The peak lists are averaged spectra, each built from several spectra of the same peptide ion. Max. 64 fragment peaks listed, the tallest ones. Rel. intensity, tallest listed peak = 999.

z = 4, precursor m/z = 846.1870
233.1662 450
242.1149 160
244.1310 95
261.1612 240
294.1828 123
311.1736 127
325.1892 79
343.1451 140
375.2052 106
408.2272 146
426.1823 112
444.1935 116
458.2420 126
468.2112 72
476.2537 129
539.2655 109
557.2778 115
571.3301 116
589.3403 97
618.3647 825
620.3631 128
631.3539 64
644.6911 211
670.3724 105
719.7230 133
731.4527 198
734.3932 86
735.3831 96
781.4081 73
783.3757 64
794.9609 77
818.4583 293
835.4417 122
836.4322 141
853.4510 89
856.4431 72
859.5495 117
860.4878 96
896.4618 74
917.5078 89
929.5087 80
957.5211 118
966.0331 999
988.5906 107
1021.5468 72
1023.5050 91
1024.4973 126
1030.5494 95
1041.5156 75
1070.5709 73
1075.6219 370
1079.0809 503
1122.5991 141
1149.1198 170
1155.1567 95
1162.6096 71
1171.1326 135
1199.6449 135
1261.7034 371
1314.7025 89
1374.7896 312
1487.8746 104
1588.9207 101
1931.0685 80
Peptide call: FLNTLYTMGPSPEPNMTILWSEKLPLNFK - 99%
Modified residues: none
Chemical formula: C158H241N35O43S2
Calculated monoisotopic mass: 3380.7189 Da
Explained intensity: 82%
Bonds covered: 24 of 28
Protein: Formate acetyltransferase 1 (pflB, P09373)
Protein's organism: Escherichia coli
Annotated peaks: y16^2 966.0331, y5 618.3647, y18^2 1079.0809, a2 233.1662, y10 1261.7034, y9 1075.6219, y11 1374.7896, b2 261.1612, y6 731.4527, GPS internal 242.1149, y3 408.2272, y19^2 1122.5991, b7-17 836.4322, PNM internal 343.1451, y21^2 1199.6449, y20^2 1171.1326, y18^3 719.7230, b4 476.2537, b9-17 1024.4973, b4-18 458.2420, y2 294.1828, b7-18 835.4417, y16-17^2 957.5211, y7 859.5495, PNMT internal 444.1935, b5-18 571.3301, PNMTI internal 557.2778, y8 988.5906, b3 375.2052, PNMTIL internal 670.3724, y12 1487.8746, y13 1588.9207, b5 589.3403, y14^2 860.4878, b6-17 735.3831, y17^2 1030.5494, b9-18 1023.5050, b7 853.4510, y15^2 917.5078, b6-18 734.3932, y16 1931.0685, PLN internal 325.1892, y13^2 794.9609, b9 1041.5156, y18-17^2 1070.5709, y17-18^2 1021.5468, y20-17^2 1162.6096, y10^2 631.3539

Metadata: The sample comes from Escherichia coli. Ion dissociation was performed by HCD.